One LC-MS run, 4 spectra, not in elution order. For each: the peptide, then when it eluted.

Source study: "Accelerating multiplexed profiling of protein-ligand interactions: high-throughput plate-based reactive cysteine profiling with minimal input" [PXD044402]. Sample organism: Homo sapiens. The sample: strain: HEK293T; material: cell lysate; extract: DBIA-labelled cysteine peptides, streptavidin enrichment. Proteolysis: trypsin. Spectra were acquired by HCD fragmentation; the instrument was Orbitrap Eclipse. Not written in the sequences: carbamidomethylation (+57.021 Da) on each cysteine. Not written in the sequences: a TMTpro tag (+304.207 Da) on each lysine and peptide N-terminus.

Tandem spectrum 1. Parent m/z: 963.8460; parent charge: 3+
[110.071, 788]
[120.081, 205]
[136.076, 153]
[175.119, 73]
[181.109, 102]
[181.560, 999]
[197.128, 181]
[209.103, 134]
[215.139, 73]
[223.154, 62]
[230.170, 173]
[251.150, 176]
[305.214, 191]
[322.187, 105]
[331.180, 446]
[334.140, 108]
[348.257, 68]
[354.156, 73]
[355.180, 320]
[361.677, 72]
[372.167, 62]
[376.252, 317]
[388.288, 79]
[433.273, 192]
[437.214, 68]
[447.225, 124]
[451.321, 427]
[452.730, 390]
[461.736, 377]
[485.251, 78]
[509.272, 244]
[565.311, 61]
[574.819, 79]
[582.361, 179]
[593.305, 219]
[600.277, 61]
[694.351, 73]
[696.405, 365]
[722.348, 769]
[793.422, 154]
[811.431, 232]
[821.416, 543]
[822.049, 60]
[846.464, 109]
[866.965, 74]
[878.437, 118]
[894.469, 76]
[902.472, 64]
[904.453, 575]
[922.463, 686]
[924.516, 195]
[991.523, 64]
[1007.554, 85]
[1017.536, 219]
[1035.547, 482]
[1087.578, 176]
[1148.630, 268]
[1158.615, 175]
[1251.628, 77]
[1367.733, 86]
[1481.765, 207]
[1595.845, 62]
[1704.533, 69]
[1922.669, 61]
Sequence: AGCEVTILFADLHAYLDNMK - very strong
Assigned peaks:
[110.071, 788] (immonium H)
[120.081, 205] (immonium F)
[136.076, 153] (immonium Y)
[175.119, 73] (none)
[181.109, 102] (internal-HA-CO)
[181.560, 999] (none)
[197.128, 181] (internal-TI-H2O)
[209.103, 134] (internal-HA)
[215.139, 73] (internal-TI)
[223.154, 62] (internal-LH-CO)
[230.170, 173] (none)
[251.150, 176] (internal-LH)
[305.214, 191] (tag ion)
[322.187, 105] (internal-LHA)
[331.180, 446] (none)
[334.140, 108] (internal-FAD)
[348.257, 68] (a_1)
[354.156, 73] (none)
[355.180, 320] (none)
[361.677, 72] (none)
[372.167, 62] (internal-HAY)
[376.252, 317] (b_1)
[388.288, 79] (none)
[433.273, 192] (b_2)
[437.214, 68] (internal-ADLH)
[447.225, 124] (internal-LFAD)
[451.321, 427] (y_1)
[452.730, 390] (none)
[461.736, 377] (none)
[485.251, 78] (internal-LHAY)
[509.272, 244] (none)
[565.311, 61] (a_3)
[574.819, 79] (none)
[582.361, 179] (y_2)
[593.305, 219] (b_3)
[600.277, 61] (none)
[694.351, 73] (a_4)
[696.405, 365] (y_3)
[722.348, 769] (b_4)
[793.422, 154] (y_4-H2O)
[811.431, 232] (y_4)
[821.416, 543] (b_5)
[822.049, 60] (none)
[846.464, 109] (none)
[866.965, 74] (none)
[878.437, 118] (none)
[894.469, 76] (a_6)
[902.472, 64] (none)
[904.453, 575] (b_6-H2O)
[922.463, 686] (b_6)
[924.516, 195] (y_5)
[991.523, 64] (none)
[1007.554, 85] (a_7)
[1017.536, 219] (b_7-H2O)
[1035.547, 482] (b_7)
[1087.578, 176] (y_6)
[1148.630, 268] (b_8)
[1158.615, 175] (y_7)
[1251.628, 77] (none)
[1367.733, 86] (none)
[1481.765, 207] (b_11)
[1595.845, 62] (none)
[1704.533, 69] (none)
[1922.669, 61] (none)
RT: 165.7 min

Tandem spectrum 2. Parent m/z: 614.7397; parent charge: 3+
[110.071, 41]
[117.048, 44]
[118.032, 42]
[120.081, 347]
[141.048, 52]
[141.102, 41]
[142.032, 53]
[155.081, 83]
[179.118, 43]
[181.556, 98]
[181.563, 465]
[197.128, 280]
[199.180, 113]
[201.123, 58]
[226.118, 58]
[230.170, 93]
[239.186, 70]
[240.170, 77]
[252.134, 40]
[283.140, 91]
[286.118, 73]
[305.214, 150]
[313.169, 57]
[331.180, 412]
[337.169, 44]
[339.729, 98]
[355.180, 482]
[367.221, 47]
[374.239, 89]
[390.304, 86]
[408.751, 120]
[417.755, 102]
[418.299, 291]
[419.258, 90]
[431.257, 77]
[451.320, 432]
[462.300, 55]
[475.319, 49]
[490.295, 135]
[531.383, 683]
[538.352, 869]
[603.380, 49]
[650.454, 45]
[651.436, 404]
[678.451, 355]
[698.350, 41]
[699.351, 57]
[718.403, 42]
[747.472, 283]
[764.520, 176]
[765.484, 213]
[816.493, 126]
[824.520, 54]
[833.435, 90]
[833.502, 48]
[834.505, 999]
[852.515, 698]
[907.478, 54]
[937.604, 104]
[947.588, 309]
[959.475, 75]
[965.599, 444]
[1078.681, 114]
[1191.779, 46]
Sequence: ILFSSLILISK - very strong
Assigned peaks:
[110.071, 41] (none)
[117.048, 44] (none)
[118.032, 42] (none)
[120.081, 347] (immonium F)
[141.048, 52] (none)
[141.102, 41] (none)
[142.032, 53] (none)
[155.081, 83] (none)
[179.118, 43] (none)
[181.556, 98] (none)
[181.563, 465] (none)
[197.128, 280] (none)
[199.180, 113] (none)
[201.123, 58] (internal-SL)
[226.118, 58] (none)
[230.170, 93] (none)
[239.186, 70] (none)
[240.170, 77] (none)
[252.134, 40] (none)
[283.140, 91] (none)
[286.118, 73] (none)
[305.214, 150] (tag ion)
[313.169, 57] (none)
[331.180, 412] (none)
[337.169, 44] (none)
[339.729, 98] (none)
[355.180, 482] (none)
[367.221, 47] (none)
[374.239, 89] (none)
[390.304, 86] (a_1)
[408.751, 120] (none)
[417.755, 102] (none)
[418.299, 291] (b_1)
[419.258, 90] (none)
[431.257, 77] (none)
[451.320, 432] (y_1)
[462.300, 55] (none)
[475.319, 49] (none)
[490.295, 135] (none)
[531.383, 683] (b_2)
[538.352, 869] (y_2)
[603.380, 49] (none)
[650.454, 45] (a_3)
[651.436, 404] (y_3)
[678.451, 355] (b_3)
[698.350, 41] (none)
[699.351, 57] (none)
[718.403, 42] (none)
[747.472, 283] (b_4-H2O)
[764.520, 176] (y_4)
[765.484, 213] (b_4)
[816.493, 126] (none)
[824.520, 54] (a_5)
[833.435, 90] (none)
[833.502, 48] (none)
[834.505, 999] (b_5-H2O)
[852.515, 698] (b_5)
[907.478, 54] (none)
[937.604, 104] (a_6)
[947.588, 309] (b_6-H2O)
[959.475, 75] (none)
[965.599, 444] (b_6)
[1078.681, 114] (b_7)
[1191.779, 46] (none)
RT: 157.8 min

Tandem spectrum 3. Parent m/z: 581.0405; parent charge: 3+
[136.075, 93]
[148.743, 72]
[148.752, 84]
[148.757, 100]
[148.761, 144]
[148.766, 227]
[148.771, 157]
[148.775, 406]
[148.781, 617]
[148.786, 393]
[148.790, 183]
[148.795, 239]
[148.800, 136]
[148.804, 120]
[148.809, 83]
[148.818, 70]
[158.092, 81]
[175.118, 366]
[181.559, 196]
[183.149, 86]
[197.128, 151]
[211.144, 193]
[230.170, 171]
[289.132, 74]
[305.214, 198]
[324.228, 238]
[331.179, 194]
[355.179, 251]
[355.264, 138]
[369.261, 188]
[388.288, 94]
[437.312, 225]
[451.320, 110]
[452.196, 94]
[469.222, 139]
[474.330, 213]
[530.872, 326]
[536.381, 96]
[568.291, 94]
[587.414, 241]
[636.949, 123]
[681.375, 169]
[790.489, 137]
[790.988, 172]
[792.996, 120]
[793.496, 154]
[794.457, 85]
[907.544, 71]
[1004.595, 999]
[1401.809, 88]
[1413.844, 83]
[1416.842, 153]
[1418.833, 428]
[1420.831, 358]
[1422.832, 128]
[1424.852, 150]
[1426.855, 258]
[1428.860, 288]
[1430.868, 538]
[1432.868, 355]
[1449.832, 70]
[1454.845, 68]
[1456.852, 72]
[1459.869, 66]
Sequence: KPLILVYMR - very strong
Assigned peaks:
[136.075, 93] (immonium Y)
[148.743, 72] (none)
[148.752, 84] (none)
[148.757, 100] (none)
[148.761, 144] (none)
[148.766, 227] (none)
[148.771, 157] (none)
[148.775, 406] (none)
[148.781, 617] (none)
[148.786, 393] (none)
[148.790, 183] (none)
[148.795, 239] (none)
[148.800, 136] (none)
[148.804, 120] (none)
[148.809, 83] (none)
[148.818, 70] (none)
[158.092, 81] (y_1-NH3)
[175.118, 366] (y_1)
[181.559, 196] (none)
[183.149, 86] (none)
[197.128, 151] (none)
[211.144, 193] (none)
[230.170, 171] (none)
[289.132, 74] (y_2-NH3)
[305.214, 198] (tag ion)
[324.228, 238] (internal-PLI)
[331.179, 194] (none)
[355.179, 251] (none)
[355.264, 138] (none)
[369.261, 188] (b_1²⁺)
[388.288, 94] (none)
[437.312, 225] (internal-PLIL)
[451.320, 110] (none)
[452.196, 94] (y_3-NH3)
[469.222, 139] (y_3)
[474.330, 213] (b_3²⁺)
[530.872, 326] (b_4²⁺)
[536.381, 96] (internal-PLILV)
[568.291, 94] (y_4)
[587.414, 241] (b_5²⁺)
[636.949, 123] (b_6²⁺)
[681.375, 169] (y_5)
[790.489, 137] (none)
[790.988, 172] (none)
[792.996, 120] (none)
[793.496, 154] (none)
[794.457, 85] (y_6)
[907.544, 71] (y_7)
[1004.595, 999] (y_8)
[1401.809, 88] (none)
[1413.844, 83] (none)
[1416.842, 153] (none)
[1418.833, 428] (none)
[1420.831, 358] (none)
[1422.832, 128] (none)
[1424.852, 150] (none)
[1426.855, 258] (none)
[1428.860, 288] (none)
[1430.868, 538] (none)
[1432.868, 355] (none)
[1449.832, 70] (none)
[1454.845, 68] (none)
[1456.852, 72] (none)
[1459.869, 66] (none)
RT: 75.6 min

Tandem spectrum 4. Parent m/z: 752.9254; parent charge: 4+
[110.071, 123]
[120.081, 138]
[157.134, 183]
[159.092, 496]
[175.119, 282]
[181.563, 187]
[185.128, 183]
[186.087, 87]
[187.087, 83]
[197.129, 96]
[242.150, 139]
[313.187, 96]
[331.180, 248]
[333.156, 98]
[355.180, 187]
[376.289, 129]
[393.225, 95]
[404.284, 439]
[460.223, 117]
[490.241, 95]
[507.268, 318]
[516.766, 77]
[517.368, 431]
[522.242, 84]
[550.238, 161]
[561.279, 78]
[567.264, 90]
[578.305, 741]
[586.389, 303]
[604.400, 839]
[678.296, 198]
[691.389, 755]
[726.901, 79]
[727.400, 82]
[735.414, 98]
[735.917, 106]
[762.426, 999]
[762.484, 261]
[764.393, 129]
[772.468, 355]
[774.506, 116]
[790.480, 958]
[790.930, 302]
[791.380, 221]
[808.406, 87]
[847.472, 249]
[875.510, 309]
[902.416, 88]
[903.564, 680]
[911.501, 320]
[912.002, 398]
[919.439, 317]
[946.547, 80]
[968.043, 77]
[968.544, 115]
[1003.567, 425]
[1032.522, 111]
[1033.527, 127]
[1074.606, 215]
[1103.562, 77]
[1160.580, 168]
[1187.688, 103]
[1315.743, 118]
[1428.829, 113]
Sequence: VLSWIPSNNHQLQLAGALAIANFAR - very strong
Assigned peaks:
[110.071, 123] (immonium H)
[120.081, 138] (immonium F)
[157.134, 183] (internal-LA-CO)
[159.092, 496] (immonium W)
[175.119, 282] (y_1)
[181.563, 187] (none)
[185.128, 183] (internal-LA)
[186.087, 87] (internal-AN)
[187.087, 83] (none)
[197.129, 96] (none)
[242.150, 139] (internal-QL)
[313.187, 96] (internal-QLA)
[331.180, 248] (none)
[333.156, 98] (internal-ANF)
[355.180, 187] (none)
[376.289, 129] (a_1)
[393.225, 95] (y_3)
[404.284, 439] (b_1)
[460.223, 117] (none)
[490.241, 95] (y_4-NH3)
[507.268, 318] (y_4)
[516.766, 77] (none)
[517.368, 431] (b_2)
[522.242, 84] (none)
[550.238, 161] (internal-PSNNH)
[561.279, 78] (y_5-NH3)
[567.264, 90] (none)
[578.305, 741] (y_5)
[586.389, 303] (b_3-H2O)
[604.400, 839] (b_3)
[678.296, 198] (internal-PSNNHQ)
[691.389, 755] (y_6)
[726.901, 79] (b_10²⁺)
[727.400, 82] (b_10²⁺ M+1)
[735.414, 98] (none)
[735.917, 106] (none)
[762.426, 999] (y_7)
[762.484, 261] (a_4)
[764.393, 129] (none)
[772.468, 355] (b_4-H2O)
[774.506, 116] (none)
[790.480, 958] (b_4)
[790.930, 302] (b_11²⁺)
[791.380, 221] (none)
[808.406, 87] (none)
[847.472, 249] (b_12²⁺)
[875.510, 309] (y_8)
[902.416, 88] (none)
[903.564, 680] (b_5)
[911.501, 320] (b_13²⁺)
[912.002, 398] (b_13²⁺ M+1)
[919.439, 317] (none)
[946.547, 80] (y_9)
[968.043, 77] (b_14²⁺)
[968.544, 115] (b_14²⁺ M+1)
[1003.567, 425] (y_10)
[1032.522, 111] (none)
[1033.527, 127] (none)
[1074.606, 215] (y_11)
[1103.562, 77] (none)
[1160.580, 168] (none)
[1187.688, 103] (y_12)
[1315.743, 118] (b_9)
[1428.829, 113] (y_14)
RT: 145.1 min